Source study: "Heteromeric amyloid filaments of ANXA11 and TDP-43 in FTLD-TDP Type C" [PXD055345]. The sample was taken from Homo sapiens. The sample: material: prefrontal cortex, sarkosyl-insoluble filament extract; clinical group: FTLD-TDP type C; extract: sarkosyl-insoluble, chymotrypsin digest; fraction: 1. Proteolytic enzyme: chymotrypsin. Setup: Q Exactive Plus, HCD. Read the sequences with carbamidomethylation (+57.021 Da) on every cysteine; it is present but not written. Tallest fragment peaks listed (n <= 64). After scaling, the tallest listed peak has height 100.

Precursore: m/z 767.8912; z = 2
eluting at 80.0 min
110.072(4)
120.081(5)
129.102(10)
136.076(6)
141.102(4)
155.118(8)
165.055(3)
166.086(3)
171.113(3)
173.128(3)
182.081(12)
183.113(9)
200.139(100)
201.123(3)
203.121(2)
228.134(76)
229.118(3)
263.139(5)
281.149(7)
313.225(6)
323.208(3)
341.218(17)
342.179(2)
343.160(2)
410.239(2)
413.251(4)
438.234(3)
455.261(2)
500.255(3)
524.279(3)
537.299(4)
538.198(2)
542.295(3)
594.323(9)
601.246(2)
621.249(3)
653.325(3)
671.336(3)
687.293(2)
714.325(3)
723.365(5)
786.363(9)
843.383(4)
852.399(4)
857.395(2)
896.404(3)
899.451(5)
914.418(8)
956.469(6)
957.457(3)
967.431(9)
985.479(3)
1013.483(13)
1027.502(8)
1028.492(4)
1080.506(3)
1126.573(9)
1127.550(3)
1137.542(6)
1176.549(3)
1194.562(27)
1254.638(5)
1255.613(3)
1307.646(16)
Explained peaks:
- y1 +Y, 182.081
- y2 +V, 281.149
- y5 +KGA, 537.299
- y6 +G, 594.323
- y7 +E, 723.365
- y9 +DE, 967.431
- y11 +GL, 1137.542
- y12 +G, 1194.562
- y13 +I, 1307.646
- b2 +NI, 228.134
- b3 +I, 341.218
- b5 +GG, 455.261
- b11, 1126.573
- b13 +GA, 1254.638
- y2-H2O, 263.139
- y12-H2O, 1176.549
- b3-H2O, 323.208
- b5-NH3, 438.234
- a2, 200.139
- a3, 313.225
- internal IG, 171.113
- internal LD-CO, 201.123
- internal LD, 229.118
- internal GGLD, 343.160
- imm. Y, 136.076
Putative peptide: NIIGGLDEEGKGAVY
P(correct): 99%
Mods: none
Theoretical neutral mass: 1533.7675 Da
Error: +0.2 ppm
Intensity explained: 67%
Backbone bonds with an ion: 11 of 14
Protein match: Proteasome subunit beta type-1 (PSMB1, P20618)
Residues: 136-150
Order not fixed by the main ion series: N1-I2, D7-E8, G12-A13